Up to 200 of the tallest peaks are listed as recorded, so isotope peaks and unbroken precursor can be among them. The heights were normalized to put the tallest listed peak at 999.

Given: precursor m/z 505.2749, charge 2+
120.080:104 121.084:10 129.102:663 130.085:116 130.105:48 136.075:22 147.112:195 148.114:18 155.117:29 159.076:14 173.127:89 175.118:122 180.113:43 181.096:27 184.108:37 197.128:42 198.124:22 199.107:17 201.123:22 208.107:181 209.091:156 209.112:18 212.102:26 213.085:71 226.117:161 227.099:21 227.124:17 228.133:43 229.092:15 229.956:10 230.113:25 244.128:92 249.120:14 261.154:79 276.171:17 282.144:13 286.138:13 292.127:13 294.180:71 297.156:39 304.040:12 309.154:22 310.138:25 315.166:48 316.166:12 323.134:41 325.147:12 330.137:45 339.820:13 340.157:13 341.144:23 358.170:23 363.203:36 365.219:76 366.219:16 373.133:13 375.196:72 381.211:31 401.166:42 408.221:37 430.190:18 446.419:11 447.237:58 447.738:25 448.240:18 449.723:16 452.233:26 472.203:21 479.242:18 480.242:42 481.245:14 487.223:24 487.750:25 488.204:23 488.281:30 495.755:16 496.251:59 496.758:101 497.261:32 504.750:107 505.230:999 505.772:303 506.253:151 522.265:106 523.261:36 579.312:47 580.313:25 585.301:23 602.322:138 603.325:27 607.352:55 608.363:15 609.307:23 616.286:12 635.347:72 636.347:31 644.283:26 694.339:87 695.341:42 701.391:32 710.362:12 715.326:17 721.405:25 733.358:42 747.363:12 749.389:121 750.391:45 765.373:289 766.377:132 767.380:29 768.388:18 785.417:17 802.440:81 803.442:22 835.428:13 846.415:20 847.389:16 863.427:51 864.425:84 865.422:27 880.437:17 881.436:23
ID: QPT[Dehydrated]VNLNNK (prob. 0.80)
Peak labels: 129.102 y1-H2O, 130.085 y1-NH3, 130.105 y1-H2O+i, 147.112 y1, 148.114 y1+i, 198.124 a2, 208.107 b2-H2O, 209.091 b2-NH3, 209.112 b2-H2O+i, 226.117 b2, 244.128 y2-NH3, 261.154 y2, 292.127 b3-NH3, 297.156 internal T[Dehydrated]VN, 309.154 b3, 358.170 y3-NH3, 375.196 y3, 408.221 b4, 488.281 y4, 496.758 p-NH3^2, 497.261 p-NH3^2+i, 522.265 b5, 585.301 y5-NH3, 602.322 y5, 603.325 y5+i, 607.352 a6, 635.347 b6, 636.347 b6+i, 701.391 y6, 749.389 b7, 750.391 b7+i, 863.427 b8

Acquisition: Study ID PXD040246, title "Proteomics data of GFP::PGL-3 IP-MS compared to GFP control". The sample material stems from Caenorhabditis elegans. Sample conditions: material: embryos; treatment: heat stress (26 °C); extract: GFP-Trap immunoprecipitation. Digested with trypsin. The mass spectrometer used was Orbitrap Exploris 480, with HCD as the fragmentation method.